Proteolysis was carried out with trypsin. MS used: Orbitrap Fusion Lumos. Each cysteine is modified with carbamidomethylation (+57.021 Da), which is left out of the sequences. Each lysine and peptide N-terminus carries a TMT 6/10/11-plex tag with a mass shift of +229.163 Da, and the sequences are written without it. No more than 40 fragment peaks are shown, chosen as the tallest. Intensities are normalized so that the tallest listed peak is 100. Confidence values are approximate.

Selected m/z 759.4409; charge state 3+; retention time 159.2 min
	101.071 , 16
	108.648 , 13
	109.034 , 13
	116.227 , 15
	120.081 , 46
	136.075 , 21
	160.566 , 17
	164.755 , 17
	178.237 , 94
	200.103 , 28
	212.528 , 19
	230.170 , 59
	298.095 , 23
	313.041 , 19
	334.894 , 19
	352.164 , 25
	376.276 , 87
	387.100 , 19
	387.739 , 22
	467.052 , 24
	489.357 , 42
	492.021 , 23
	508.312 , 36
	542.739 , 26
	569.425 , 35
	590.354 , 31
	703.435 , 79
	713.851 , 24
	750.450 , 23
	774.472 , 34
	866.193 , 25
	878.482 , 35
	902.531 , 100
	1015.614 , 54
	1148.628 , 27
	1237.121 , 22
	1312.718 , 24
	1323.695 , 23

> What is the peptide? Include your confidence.
  FVGGIAQIIAAQEEMLK (prob. 99%)

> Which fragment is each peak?
ion	m/z
imm Q	101.071
imm F	120.081
int AQ	200.103
tag ion	230.170
y1	376.276
y2	489.357
b4	590.354
b5	703.435
b6	774.472
y5	878.482
b7	902.531
b8	1015.614
y8	1148.628